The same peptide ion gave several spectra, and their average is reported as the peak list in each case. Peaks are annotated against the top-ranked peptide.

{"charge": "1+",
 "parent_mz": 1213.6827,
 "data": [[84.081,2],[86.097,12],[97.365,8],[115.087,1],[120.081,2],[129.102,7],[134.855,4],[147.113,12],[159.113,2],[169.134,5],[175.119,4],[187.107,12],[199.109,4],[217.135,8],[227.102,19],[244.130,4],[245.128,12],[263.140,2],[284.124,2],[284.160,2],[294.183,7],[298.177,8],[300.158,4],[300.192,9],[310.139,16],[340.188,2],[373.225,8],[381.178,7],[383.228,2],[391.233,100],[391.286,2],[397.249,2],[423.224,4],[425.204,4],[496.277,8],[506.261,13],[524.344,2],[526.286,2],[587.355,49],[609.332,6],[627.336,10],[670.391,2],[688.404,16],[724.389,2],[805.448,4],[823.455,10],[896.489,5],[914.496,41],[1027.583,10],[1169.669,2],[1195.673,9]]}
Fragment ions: 147.11 [y1 +K]; 294.18 [y2 +F]; 391.23 [y3 +P]; 587.36 [y5 +PV]; 688.40 [y6 +T]; 914.50 [y8 +PE]; 1027.58 [y9 +L]; 187.11 [b2 +SV]; 300.19 [b3 +L]; 397.25 [b4 +P]; 526.29 [b5 +E]; 627.34 [b6 +T]; 724.39 [b7 +P]; 823.46 [b8 +V]; 129.10 [y1-H2O]; 373.23 [y3-H2O]; 670.39 [y6-H2O]; 896.49 [y8-H2O]; 805.45 [b8-H2O]; 159.11 [a2]; 1195.67 [p-H2O]; 199.11 [TP internal]; 217.14 [PF-CO internal]; 227.10 [PE internal]; 245.13 [PF internal]; 298.18 [TPV internal]; 340.19 [LPE internal]; 425.20 [PETP internal]; 84.08 [imm(K-NH3)]; 86.10 [imm(L/I)]; 120.08 [imm(F)]
Matches:
1. SVLPETPVPFK | 99%
Mods: none; Chemical formula: C58H92N12O16; Matched intensity: 80%; Backbone bonds with an ion: 9 of 10; Protein match: N-acetylneuraminate epimerase (nanM, P39371); Location: 20-30; Protein's organism: Escherichia coli; Order not fixed by the main ion series: S1-V2

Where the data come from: Biological source: Escherichia coli. How were the ions fragmented? By HCD.